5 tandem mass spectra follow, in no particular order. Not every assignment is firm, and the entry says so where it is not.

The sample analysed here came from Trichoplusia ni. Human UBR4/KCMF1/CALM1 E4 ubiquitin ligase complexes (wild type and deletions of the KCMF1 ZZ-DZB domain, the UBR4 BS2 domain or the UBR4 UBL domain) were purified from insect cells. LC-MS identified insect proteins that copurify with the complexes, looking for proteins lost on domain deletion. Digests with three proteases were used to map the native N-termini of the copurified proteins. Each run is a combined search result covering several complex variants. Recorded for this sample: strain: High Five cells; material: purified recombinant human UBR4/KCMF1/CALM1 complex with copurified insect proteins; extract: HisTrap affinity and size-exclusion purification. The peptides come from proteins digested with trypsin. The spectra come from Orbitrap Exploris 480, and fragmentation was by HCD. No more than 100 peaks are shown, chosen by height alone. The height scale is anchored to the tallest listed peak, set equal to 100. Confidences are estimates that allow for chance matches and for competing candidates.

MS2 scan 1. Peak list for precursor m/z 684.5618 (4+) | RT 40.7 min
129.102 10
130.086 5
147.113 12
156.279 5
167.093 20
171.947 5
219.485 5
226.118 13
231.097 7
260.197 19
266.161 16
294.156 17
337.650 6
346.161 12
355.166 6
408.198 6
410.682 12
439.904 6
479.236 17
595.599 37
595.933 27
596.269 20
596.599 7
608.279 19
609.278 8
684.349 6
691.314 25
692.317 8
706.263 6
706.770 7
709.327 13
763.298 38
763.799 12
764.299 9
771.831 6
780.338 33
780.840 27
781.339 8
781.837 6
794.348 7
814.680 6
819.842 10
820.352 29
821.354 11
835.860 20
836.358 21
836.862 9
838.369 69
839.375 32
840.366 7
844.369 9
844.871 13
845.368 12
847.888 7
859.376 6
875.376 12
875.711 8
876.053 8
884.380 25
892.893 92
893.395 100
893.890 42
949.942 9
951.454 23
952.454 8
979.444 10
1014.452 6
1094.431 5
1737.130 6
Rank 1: H(+57.02)VNAETELPQGEEQHC(+57.02)QRC(+57.02)DIK
P(correct): 40%
Close rivals: (+57.02)-HVNAETELPQGEEQHC(+57.02)QRC(+57.02)DIK (30%)
The fragments leave the site open.
Fragment matches, assuming the first: y1-H2O+ (129.102), y1-NH3+ (130.086), y1+ (147.113), a1+ (167.093), int(PQ) (226.118), int(ET) (231.097), y2+ (260.197), a2+ (266.161), b2+ (294.156), b6-H2O++ (346.161), b6++ (355.166), b3+ (408.198), b7-H2O++ (410.682), b4+ (479.236), y14+++ (595.599), y14+++ 13C (595.933), y14+++ 13C2 (596.269), y14+++ 13C3 (596.599), b5+ (608.279), b5+ 13C (609.278), b6-H2O+ (691.314), b6-H2O+ 13C (692.317), b6+ (709.327), y12-NH3++ (771.831), y12++ (780.338), y12++ 13C (780.840), y12++ 13C2 (781.339), y12++ 13C3 (781.837), b7-H2O+ (820.352), b7-H2O+ 13C (821.354), y13-NH3++ (835.860), y13-NH3++ 13C (836.358), y13-NH3++ 13C2 (836.862), b7+ (838.369), b7+ 13C (839.375), y13++ (844.369), y13++ 13C (844.871), y13++ 13C2 (845.368), y14-NH3++ (884.380), y14++ (892.893), y14++ 13C (893.395), y14++ 13C2 (893.890), b8+ (951.454), b8+ 13C (952.454), y7+ (979.444)

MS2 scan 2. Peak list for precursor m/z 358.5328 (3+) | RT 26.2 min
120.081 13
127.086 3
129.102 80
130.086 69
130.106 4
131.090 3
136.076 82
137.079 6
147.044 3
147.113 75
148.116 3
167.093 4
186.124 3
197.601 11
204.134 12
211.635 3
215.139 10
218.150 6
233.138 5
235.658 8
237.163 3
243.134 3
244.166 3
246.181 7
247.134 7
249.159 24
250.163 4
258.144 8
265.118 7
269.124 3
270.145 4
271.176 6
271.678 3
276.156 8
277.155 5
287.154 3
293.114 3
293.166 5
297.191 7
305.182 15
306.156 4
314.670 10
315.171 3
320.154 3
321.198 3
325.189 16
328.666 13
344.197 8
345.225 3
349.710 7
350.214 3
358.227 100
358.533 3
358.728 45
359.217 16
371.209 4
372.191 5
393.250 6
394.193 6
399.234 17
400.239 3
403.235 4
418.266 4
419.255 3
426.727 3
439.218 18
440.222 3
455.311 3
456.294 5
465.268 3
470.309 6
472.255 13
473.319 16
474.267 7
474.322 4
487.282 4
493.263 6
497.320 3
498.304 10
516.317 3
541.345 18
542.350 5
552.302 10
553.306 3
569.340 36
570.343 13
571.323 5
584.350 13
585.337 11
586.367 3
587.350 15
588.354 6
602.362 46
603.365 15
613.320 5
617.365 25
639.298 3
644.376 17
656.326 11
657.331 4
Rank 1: (+43.01)-GHRVYITGK
P(correct): 75%
Fragment matches: y1-H2O+ (129.102), y1-NH3+ (130.086), y1-H2O+ 13C (130.106), y1-NH3+ 13C (131.090), imm. Y (136.076), imm. Y 13C (137.079), y1+ (147.113), y1+ 13C (148.116), y2-H2O+ (186.124), b3++ (197.601), y2+ (204.134), b4++ (247.134), y3+ (305.182), b5-NH3++ (320.154), y8+++ (325.189), b5++ (328.666), p+++ (358.533), b3+ (394.193), y4+ (418.266), b7-H2O++ (426.727), a4+ (465.268), y8++ (487.282), b4+ (493.263), b5-NH3+ (639.298), b5+ (656.326), b5+ 13C (657.331)

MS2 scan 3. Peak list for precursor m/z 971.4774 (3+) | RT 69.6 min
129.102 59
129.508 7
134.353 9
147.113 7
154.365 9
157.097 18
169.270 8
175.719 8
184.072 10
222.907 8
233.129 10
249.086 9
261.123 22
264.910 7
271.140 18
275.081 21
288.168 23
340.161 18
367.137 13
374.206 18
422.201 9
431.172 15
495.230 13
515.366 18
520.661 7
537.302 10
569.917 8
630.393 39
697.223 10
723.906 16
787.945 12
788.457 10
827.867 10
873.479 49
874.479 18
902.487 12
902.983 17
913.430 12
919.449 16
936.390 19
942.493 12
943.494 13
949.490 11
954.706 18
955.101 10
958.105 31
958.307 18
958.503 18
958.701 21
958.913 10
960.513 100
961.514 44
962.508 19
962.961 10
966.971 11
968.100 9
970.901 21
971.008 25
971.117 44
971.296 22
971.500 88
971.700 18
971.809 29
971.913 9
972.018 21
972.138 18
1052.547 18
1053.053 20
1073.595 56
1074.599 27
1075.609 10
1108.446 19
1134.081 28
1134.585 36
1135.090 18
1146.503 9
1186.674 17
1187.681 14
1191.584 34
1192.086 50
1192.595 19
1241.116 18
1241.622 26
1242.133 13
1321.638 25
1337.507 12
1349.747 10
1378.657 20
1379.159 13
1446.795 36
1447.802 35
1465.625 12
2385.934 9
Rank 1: GVNC(+57.02)VDYYHGGDKPYLISGADDRLVK as its M+1 isotope
P(correct): 99%
Modifications: carbamidomethylation on C4
Formula: C128H195N35O41S
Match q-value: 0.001
Fragment matches: a2+ (129.102), y1+ (147.113), b2+ (157.097), int(PY-CO) (233.129), int(PY) (261.123), b3+ (271.140), int(NC(+57.02)) (275.081), int(HGGD) (367.137), int(PYL) (374.206), b4+ (431.172), y4+ (515.366), y10++ (537.302), y5+ (630.393), y13++ (723.906), y14++ (787.945), y8+ (873.479), y8+ 13C (874.479), y17++ (902.487), y17++ 13C (902.983), y9-H2O+ (942.493), y9-NH3+ (943.494), y9+ (960.513), y9+ 13C (961.514), y19++ (1052.547), y19++ 13C (1053.053), y10+ (1073.595), y10+ 13C (1074.599), y10+ 13C2 (1075.609), b9+ (1108.446), y20++ (1134.081), y20++ 13C (1134.585), y20++ 13C2 (1135.090), y11+ (1186.674), y11+ 13C (1187.681), y21++ (1191.584), y21++ 13C (1192.086), y21++ 13C2 (1192.595), y22++ (1241.116), y22++ 13C (1241.622), y22++ 13C2 (1242.133), b12+ (1337.507), y12+ (1349.747), y13+ (1446.795), y13+ 13C (1447.802), b13+ (1465.625)

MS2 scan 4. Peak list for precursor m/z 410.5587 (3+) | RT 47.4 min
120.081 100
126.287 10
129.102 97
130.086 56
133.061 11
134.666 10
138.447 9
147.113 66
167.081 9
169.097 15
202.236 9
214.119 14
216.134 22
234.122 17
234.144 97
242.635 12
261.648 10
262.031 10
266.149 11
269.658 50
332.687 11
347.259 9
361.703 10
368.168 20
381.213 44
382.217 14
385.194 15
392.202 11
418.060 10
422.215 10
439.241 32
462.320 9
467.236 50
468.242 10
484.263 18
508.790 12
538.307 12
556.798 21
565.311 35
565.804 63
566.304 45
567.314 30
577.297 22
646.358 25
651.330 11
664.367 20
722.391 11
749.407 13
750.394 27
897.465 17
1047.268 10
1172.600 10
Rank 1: unidentified

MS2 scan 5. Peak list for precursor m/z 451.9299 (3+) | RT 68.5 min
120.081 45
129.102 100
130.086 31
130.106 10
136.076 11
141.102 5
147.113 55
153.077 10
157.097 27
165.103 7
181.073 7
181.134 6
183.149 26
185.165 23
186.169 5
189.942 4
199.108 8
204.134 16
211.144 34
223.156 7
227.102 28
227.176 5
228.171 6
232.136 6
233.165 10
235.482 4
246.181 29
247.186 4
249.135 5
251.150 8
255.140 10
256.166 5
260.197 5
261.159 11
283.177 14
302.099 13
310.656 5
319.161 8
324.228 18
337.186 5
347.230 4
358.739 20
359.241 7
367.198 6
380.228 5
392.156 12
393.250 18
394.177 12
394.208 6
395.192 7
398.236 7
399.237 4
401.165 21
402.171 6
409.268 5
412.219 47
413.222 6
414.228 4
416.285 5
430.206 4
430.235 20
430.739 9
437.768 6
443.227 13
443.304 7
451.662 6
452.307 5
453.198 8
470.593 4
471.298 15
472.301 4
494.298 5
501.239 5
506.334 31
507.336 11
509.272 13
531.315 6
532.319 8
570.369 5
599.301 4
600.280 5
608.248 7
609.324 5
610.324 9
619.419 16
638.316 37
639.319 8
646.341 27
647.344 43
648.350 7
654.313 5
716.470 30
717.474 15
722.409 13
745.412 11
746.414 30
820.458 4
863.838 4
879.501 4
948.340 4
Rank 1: (+57.02)-KPEPEPILFVK
P(correct): 65%
Close rivals: KPE(+57.02)PEPILFVK (5%)
The fragments leave the site open.
Fragment matches, assuming the first: imm. F (120.081), y1-H2O+ (129.102), y1-NH3+ (130.086), y1-H2O+ 13C (130.106), y1+ (147.113), y2-H2O+ (228.171), y2+ (246.181), y2+ 13C (247.186), b4++ (255.140), b2+ (283.177), b5-H2O++ (310.656), int(PIL) (324.228), y6++ (358.739), y6++ 13C (359.241), y3+ (393.250), b3-H2O+ (394.208), b3-NH3+ (395.192), b3+ (412.219), b3+ 13C (413.222), int(PEPE) (453.198), int(PILF) (471.298), int(PILF) 13C (472.301), y4+ (506.334), y4+ 13C (507.336), b4+ (509.272), int(PILFV) (570.369), a5+ (610.324), y5+ (619.419), b5+ (638.316), b5+ 13C (639.319), y6+ (716.470), y6+ 13C (717.474)